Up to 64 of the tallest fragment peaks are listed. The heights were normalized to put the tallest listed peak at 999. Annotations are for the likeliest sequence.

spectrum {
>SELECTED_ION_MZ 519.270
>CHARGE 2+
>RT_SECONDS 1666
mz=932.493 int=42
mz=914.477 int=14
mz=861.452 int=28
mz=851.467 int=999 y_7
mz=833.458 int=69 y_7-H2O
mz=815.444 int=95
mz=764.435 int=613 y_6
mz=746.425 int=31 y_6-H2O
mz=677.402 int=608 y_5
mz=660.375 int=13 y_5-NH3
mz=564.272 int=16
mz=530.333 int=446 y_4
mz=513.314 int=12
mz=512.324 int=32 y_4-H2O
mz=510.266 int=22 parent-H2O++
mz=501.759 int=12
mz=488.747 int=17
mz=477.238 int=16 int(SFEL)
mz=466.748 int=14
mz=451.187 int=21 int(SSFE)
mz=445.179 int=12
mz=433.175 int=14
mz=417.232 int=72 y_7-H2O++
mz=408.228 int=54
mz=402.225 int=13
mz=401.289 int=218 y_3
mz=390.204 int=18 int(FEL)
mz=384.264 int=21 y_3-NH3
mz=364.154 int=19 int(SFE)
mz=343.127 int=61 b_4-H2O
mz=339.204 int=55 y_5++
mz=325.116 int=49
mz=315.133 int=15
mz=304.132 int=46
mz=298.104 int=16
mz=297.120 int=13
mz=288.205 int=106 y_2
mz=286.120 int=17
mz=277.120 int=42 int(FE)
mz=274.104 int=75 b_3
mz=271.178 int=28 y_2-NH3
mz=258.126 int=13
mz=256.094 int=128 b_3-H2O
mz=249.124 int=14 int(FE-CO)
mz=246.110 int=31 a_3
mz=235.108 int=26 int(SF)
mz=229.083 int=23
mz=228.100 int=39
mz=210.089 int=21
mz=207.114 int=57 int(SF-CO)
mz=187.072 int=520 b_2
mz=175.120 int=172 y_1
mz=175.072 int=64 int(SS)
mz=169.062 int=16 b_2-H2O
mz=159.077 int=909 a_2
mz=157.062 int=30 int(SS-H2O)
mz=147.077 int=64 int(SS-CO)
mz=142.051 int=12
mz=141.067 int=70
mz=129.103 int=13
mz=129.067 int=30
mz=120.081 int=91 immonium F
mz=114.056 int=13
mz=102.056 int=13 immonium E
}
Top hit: DASSFELIR
Confidence: almost certain
Monoisotopic mass: 1036.5189 Da | Share of listed intensity explained: 89% | Bonds covered: 7 of 8 | From protein: UDP-glucose 6-dehydrogenase (C3Y92_12650, A0A4P6I2H5)

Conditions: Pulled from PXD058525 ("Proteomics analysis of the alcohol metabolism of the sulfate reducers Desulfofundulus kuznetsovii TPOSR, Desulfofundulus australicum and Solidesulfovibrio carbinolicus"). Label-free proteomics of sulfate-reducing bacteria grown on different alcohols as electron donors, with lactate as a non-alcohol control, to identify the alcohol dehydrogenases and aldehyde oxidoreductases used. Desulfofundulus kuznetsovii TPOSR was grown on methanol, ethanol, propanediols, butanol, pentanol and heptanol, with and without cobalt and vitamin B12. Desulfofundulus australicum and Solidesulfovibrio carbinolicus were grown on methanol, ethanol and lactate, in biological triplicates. Sample conditions: material: cells; genotype: wild type; treatment: electron donor: ethanol; dose: 20 mM; medium: sulfate basal medium with cobalt and vitamin B12; time: mid-exponential phase. Protein digestion was performed with trypsin. The fragmentation method was HCD, and the measurements were made on Orbitrap Exploris 480.